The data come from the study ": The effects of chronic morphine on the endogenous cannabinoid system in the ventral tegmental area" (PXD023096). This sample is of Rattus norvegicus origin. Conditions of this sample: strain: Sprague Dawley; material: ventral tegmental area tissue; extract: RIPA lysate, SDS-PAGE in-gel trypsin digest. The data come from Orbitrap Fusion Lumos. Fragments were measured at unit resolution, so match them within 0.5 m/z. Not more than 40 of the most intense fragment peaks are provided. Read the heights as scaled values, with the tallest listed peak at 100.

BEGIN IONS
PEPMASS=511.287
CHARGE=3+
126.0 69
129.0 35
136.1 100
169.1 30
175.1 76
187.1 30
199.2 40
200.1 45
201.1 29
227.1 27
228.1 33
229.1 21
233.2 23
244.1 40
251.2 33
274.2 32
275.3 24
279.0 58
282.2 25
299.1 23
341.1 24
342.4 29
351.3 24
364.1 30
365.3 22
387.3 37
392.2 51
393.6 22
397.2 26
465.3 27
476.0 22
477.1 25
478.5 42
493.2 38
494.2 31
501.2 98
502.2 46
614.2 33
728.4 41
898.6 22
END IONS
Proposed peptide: YDLLEK(+42.01)NINIVR, probability 0.99
Modifications: acetylation on K6; Theoretical neutral mass: 1530.8406 Da; Organism: Rattus norvegicus
Fragment ions: immonium Y 136.1, y1 175.1, y4^2+ or a2 251.2, y2 274.2, b2 279.0, a3 364.1, y3 387.3, b3 392.2, b6-H2O^2+ 393.6, y4 501.2, y5 614.2, y6 728.4, y7 898.6